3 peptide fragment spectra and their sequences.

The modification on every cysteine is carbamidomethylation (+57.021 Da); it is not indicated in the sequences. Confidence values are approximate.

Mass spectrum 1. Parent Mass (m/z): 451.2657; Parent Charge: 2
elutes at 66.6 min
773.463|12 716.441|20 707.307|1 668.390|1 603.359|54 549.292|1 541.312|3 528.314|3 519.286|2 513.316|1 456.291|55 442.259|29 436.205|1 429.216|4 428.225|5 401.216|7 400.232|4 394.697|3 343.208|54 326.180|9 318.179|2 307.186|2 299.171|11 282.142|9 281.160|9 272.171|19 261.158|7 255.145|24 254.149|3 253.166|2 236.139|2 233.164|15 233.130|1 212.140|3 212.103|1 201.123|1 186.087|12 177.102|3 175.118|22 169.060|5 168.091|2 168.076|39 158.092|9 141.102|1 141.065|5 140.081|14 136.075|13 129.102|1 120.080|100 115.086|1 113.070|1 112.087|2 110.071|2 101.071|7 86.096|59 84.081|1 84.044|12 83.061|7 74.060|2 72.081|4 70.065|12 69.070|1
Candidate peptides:
1. QGLFIAPR, probability 99%
Modified residues: none
Fragment matches: 175.118 = y1, 272.171 = y2, 343.208 = y3, 456.291 = y4, 603.359 = y5, 716.441 = y6, 773.463 = y7, 186.087 = b2, 299.171 = b3, 255.145 = y2-17, 326.180 = y3-17, 168.076 = b2-18, 169.060 = b2-17, 281.160 = b3-18, 282.142 = b3-17, 428.225 = b4-18, 429.216 = b4-17, 541.312 = b5-18, 101.071 = a1, 158.092 = a2, 442.259 = prec-18^2+, 233.164 = internal LF-28, 261.158 = internal LF, 318.179 = internal GLF, 70.065 = Imm-P, 84.044 = Imm-Q-17, 86.096 = Imm-L/I, 112.087 = Imm-R-17, 120.080 = Imm-F

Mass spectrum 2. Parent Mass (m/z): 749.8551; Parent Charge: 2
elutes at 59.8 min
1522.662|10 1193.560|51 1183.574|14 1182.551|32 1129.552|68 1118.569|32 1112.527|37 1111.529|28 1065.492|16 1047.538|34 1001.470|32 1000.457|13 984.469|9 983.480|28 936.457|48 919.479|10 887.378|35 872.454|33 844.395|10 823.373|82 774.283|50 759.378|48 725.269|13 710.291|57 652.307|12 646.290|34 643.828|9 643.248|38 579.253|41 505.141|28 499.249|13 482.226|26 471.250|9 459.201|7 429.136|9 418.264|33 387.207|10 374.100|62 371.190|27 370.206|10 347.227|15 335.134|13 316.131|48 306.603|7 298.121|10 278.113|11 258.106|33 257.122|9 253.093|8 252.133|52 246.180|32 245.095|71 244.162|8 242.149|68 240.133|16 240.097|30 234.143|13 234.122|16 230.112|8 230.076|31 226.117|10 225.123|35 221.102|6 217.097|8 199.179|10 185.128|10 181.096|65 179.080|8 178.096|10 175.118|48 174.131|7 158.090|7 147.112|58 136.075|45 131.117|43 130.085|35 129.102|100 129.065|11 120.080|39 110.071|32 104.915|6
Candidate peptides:
1. LQQEIIMSM[Oxidation]SM[Oxidation]R, probability 95%
Modified residues: oxidation on M9 and oxidation on M11
Fragment matches: 175.118 = y1, 643.248 = y5, 774.283 = y6, 887.378 = y7, 1000.457 = y8, 242.149 = b2, 370.206 = b3, 499.249 = b4, 158.090 = y1-17, 579.253 = y5-64, 710.291 = y6-64, 823.373 = y7-64, 936.457 = y8-64, 1193.560 = y10-64, 225.123 = b2-17, 482.226 = b4-17, 471.250 = a4

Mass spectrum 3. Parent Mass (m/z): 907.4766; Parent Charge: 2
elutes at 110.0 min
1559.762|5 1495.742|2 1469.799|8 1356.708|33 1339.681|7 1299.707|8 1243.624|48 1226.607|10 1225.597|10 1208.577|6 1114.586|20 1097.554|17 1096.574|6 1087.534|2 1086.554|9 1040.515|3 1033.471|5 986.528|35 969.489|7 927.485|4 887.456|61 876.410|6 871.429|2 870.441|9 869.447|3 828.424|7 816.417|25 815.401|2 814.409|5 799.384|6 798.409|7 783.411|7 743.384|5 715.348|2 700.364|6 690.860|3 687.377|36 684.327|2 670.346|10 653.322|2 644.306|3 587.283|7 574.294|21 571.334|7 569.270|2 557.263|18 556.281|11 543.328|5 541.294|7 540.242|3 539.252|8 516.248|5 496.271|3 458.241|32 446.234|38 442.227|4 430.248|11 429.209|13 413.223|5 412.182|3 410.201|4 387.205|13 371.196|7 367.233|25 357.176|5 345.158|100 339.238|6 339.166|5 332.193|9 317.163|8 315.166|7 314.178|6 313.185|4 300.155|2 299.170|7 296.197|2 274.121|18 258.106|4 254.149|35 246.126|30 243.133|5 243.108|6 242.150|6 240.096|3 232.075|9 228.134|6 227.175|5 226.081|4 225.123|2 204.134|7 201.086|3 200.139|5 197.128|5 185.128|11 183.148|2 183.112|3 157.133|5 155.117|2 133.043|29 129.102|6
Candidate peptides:
1. LACIIEQVAELQNQGK, probability 99%
Modified residues: only the fixed ones
Fragment matches: 204.134 = y2, 332.193 = y3, 446.234 = y4, 574.294 = y5, 687.377 = y6, 816.417 = y7, 887.456 = y8, 986.528 = y9, 1114.586 = y10, 1243.624 = y11, 1356.708 = y12, 1469.799 = y13, 185.128 = b2, 345.158 = b3, 458.241 = b4, 700.364 = b6, 828.424 = b7, 927.485 = b8, 129.102 = y1-18, 315.166 = y3-17, 429.209 = y4-17, 557.263 = y5-17, 670.346 = y6-17, 798.409 = y7-18, 799.384 = y7-17, 869.447 = y8-18, 969.489 = y9-17, 1096.574 = y10-18, 1097.554 = y10-17, 1226.607 = y11-17, 1339.681 = y12-17, 157.133 = a2, 317.163 = a3, 430.248 = a4, 200.139 = internal QV-28, 201.086 = internal AE, 225.123 = internal IE-18, 227.175 = internal II, 228.134 = internal QV, 232.075 = internal AC, 240.096 = internal EQ-18, 242.150 = internal LQ, 243.108 = internal QN, 243.133 = internal IE, 246.126 = internal CI-28, 258.106 = internal EQ, 274.121 = internal CI, 299.170 = internal QVA, 300.155 = internal VAE, 339.166 = internal EQV-18, 357.176 = internal EQV, 387.205 = internal CII, 442.227 = internal AELQ, 516.248 = internal CIIE, 133.043 = Imm-C(cam)

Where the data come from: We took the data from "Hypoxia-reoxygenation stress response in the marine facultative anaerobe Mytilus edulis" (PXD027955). Species sampled: Mytilus edulis. Proteins were cut into peptides with trypsin. Instrument: Q Exactive.